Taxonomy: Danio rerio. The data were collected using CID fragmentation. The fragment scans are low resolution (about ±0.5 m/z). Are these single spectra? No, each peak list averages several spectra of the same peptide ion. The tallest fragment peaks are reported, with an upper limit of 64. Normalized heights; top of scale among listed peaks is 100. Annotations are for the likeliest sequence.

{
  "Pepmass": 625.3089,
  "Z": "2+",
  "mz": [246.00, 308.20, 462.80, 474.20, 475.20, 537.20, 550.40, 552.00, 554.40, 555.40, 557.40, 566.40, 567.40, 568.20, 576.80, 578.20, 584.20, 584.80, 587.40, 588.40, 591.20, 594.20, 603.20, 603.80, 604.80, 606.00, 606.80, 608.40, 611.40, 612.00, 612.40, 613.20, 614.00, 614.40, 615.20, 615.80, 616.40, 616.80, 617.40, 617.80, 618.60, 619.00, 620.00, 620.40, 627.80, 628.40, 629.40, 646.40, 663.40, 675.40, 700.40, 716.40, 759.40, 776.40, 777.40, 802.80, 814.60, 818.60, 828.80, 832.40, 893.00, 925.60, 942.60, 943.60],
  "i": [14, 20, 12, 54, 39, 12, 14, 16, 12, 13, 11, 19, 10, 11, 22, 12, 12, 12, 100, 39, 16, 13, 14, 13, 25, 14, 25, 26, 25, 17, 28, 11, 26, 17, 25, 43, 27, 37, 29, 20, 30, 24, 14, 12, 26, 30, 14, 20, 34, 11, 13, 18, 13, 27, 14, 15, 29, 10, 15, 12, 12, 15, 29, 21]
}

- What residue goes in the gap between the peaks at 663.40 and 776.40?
  The match is leucine or isoleucine (L/I): gap 113.00, residue mass 113.08.

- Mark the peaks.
  474.20 y4, 587.40 y5, 700.40 y6, 814.60 y7, 942.60 y8, 552.00 y9++, 308.20 b2, 550.40 b4, 663.40 b5, 776.40 b6, 925.60 y8-NH3, 759.40 b6-NH3, 616.40 parent-H2O++, 588.40 y5 iso1, 777.40 b6 iso1, 943.60 y8 iso1

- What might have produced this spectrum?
  1. FC(cam)QNILNNAR, 99%

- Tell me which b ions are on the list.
  b2, b4, b5 and b6.

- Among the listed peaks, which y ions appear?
  y4, y5, y6, y7, y8 and y9.

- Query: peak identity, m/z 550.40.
  That peak, m/z 550.40, is b4: the first 4 residues (FCQN), charge 1+.